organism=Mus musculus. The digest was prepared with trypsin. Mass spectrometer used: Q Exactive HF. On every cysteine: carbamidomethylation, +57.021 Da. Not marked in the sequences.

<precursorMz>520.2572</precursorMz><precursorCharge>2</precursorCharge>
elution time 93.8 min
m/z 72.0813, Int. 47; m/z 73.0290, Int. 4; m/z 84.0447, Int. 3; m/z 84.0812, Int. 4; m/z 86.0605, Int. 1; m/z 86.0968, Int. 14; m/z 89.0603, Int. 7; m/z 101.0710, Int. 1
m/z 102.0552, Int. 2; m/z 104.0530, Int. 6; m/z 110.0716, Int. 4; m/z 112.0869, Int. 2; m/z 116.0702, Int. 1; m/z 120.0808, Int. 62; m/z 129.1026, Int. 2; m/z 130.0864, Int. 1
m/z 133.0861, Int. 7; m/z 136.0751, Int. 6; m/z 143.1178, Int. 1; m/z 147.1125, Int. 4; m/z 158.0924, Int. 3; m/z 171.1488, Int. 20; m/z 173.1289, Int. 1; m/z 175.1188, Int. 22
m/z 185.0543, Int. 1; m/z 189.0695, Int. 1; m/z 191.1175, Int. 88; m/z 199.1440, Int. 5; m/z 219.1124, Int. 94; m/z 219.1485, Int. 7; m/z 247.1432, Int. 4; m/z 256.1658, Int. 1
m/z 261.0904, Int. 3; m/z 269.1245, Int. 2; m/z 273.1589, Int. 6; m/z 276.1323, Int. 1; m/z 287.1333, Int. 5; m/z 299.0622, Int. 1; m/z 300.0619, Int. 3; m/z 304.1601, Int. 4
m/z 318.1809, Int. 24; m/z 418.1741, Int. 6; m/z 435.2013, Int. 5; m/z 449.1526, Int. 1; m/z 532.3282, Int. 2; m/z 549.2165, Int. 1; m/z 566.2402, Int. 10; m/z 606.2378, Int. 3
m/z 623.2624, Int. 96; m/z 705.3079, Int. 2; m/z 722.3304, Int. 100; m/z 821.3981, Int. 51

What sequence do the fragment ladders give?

Precursor neutral mass is 1038.500 Da (m/z 520.2572, charge state 2+).

y series, reading in from the C-terminus, initial value water plus a proton (19.018):
y1 175.1188: +156.1010 = R
y2 304.1601: +129.0413 = E
y3 435.2013: +131.0412 = M
y4 566.2402: +131.0389 = M
y5 623.2624: +57.0222 = G
y6 722.3304: +99.0680 = V
y7 821.3981: +99.0677 = V
Step from the final y ion to the whole peptide (MH+): 218.11 = possibly A + F

b ions: N-terminus first, starting mass one proton (1.007):
b2 219.1124: +218.1051 = possibly A + F
b3 318.1809: +99.0685 = V

The steps fix [218.1051]VVGMMER, where a mass stands for residues that they leave open.

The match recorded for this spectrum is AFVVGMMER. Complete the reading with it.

218.1051: AF, 218.106 by calculation
Its calculated mass is 1038.499 Da, and the precursor gives 1038.500.

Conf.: very high
Peak annotations: 175.1188 y1, 304.1601 y2, 435.2013 y3, 566.2402 y4, 623.2624 y5, 722.3304 y6, 821.3981 y7, 219.1124 b2, 318.1809 b3, 158.0924 y1-NH3, 287.1333 y2-NH3, 418.1741 y3-NH3, 549.2165 y4-NH3, 606.2378 y5-NH3, 705.3079 y6-NH3, 191.1175 a2, 171.1488 int VV-CO, 189.0695 int GM, 199.1440 int VV, 219.1485 int FV-CO, 247.1432 int FV, 256.1658 int VVG, 261.0904 int ME, 449.1526 int GMME, 72.0813 immonium V, 84.0447 immonium E-H2O, 102.0552 immonium E, 104.0530 immonium M, 112.0869 immonium R-NH3, 120.0808 immonium F